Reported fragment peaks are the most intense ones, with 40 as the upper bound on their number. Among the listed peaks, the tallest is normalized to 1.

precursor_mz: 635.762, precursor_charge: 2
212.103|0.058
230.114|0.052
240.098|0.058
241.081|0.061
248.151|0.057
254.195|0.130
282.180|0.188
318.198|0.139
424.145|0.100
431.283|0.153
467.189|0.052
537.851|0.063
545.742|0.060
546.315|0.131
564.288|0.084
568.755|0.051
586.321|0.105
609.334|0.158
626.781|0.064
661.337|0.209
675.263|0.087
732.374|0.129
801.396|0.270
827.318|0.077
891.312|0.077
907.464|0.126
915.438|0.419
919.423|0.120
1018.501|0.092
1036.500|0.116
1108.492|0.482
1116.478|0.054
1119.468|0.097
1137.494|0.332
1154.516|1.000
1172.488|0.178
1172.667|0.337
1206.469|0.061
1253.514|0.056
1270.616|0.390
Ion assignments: y2 +HR(+6.02) = 318.198 | y3 +L = 431.283 | y4 +D = 546.315 | y5 +D = 661.337 | y6 +A = 732.374 | y7-98 = 801.396 | y8-98 = 915.438 | b2-18 = 240.098 | b2-17 = 241.081 | a2 = 230.114
Proposed sequence: QENS(+79.97)ADDLHR(+6.02) [very high, 99%]
Monoisotopic mass: 1269.5082 Da
Matched intensity: 25%
Cleavages seen: 5 of 9
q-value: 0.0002
From protein: Protein DOP1B (DOP1B, Q9Y3R5)
Observed mass: 1269.509 Da
Order taken from the database: Q1-S4, H9-R10

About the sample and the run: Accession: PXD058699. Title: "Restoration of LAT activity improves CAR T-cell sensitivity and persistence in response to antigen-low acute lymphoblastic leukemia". The sample originates from Homo sapiens. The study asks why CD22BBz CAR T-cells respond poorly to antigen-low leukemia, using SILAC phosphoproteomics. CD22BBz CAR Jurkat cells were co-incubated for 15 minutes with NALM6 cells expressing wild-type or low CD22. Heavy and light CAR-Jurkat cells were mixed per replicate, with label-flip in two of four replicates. Protease: trypsin. Data were collected on Q Exactive HF-X. Multiply charged fragments may be listed at their singly charged m/z, since the data were charge-deconvoluted.